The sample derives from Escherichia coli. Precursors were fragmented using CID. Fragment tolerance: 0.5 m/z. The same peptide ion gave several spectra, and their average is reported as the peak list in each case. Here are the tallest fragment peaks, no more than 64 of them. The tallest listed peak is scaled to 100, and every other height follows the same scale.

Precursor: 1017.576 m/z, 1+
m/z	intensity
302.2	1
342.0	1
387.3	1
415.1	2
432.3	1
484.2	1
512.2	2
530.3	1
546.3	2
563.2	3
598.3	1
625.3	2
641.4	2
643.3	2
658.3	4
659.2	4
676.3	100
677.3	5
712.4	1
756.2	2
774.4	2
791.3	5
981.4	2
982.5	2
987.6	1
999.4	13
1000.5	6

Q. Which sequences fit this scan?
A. ILDIMGLSR (0.99)

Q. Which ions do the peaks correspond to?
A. 563.2 -> y5, 643.3 -> b6, 676.3 -> y6, 677.3 -> y6 isotope, 791.3 -> y7, 999.4 -> p-H2O

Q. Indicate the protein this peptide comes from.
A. Phosphoenolpyruvate synthase regulatory protein (ppsR, P0A8A4), residues 266 to 274.

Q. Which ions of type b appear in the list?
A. b6.